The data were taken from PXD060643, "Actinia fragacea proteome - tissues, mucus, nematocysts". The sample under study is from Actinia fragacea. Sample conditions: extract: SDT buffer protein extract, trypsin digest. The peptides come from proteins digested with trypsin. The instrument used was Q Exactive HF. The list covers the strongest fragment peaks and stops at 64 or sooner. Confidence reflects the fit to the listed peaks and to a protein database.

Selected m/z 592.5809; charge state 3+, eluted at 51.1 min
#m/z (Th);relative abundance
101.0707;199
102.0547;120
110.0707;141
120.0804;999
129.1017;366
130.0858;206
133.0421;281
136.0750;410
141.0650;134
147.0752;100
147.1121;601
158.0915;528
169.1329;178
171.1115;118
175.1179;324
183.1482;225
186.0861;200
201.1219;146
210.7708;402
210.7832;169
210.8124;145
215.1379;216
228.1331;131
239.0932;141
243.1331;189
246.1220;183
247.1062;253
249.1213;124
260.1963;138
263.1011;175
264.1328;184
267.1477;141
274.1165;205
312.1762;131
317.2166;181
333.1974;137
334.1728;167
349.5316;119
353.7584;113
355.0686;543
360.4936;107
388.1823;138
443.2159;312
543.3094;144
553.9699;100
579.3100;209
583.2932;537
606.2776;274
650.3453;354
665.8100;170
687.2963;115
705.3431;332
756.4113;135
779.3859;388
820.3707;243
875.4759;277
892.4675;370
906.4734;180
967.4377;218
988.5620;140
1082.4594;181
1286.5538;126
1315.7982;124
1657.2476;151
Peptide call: NAC[Carbamidomethyl]GSGFDFDVYMHR 99%
Theoretical neutral mass: 1774.7192 Da
Intensity explained: 33%
Cleavages seen: 11 of 14
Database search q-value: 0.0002
Protein: NADH dehydrogenase [ubiquinone] flavoprotein 1, mitochondrial (LOC116304682, A0A6P8ITQ9)
Residues: 196-210
Neutral mass: 1774.721 Da
Ion assignments: y1+ = 175.12, y2+ = 312.18, y3+ = 443.22, y4+ = 606.28, y5+ = 705.34, y6+ = 820.37, y7+ = 967.44, y8+ = 1082.46, y10+ = 1286.55, y11++ = 687.30, b2+ = 186.09, a2+ = 158.09, imm(H) = 110.07, imm(F) = 120.08, imm(C(cam)) = 133.04, imm(Y) = 136.08